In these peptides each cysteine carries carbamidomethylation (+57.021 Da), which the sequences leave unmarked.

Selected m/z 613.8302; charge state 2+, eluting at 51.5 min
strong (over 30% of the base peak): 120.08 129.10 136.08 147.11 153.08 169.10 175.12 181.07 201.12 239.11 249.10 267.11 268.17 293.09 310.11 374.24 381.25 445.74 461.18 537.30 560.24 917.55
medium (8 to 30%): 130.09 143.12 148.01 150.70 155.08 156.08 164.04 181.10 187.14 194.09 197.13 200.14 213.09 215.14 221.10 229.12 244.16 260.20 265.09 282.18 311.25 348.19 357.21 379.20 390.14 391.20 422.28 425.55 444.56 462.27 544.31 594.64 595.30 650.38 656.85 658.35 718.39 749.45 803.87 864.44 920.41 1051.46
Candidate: [Carbamyl]-HEPAVLYNLK [confident, 99%]
Elemental formula: C56H87N15O16 | Monoisotopic mass: 1225.6455 Da | Precursor mass error: +0.3 ppm | Intensity explained: 45% | Backbone bonds with an ion: 8 of 9 | Observed mass: 1225.646 Da
Marked peaks: 181.07 = b1, 917.55 = y8, 153.08 = a1, 147.11 = y1, 310.11 = b2, 129.10 = y1-H2O, 268.17 = PAV internal, 381.25 = PAVL internal, 136.08 = imm Y, 537.30 = y4, 374.24 = y3, 391.20 = LYN internal, 130.09 = y1-NH3, 650.38 = y5, 260.20 = y2, 658.35 = PAVLYN internal, 357.21 = y3-NH3, 749.45 = y6, 544.31 = PAVLY internal

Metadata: Sampled organism(s): Homo sapiens. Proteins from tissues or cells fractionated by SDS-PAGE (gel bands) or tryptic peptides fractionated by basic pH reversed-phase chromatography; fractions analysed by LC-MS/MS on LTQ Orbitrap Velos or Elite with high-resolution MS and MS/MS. Sample details: clinical group: histologically normal; time: adult; material: heart; extract: basic reversed-phase peptide fractionation; method: basic reversed-phase fractionation, LTQ Orbitrap Elite; fraction: 05. MS2 fragmentation method: HCD.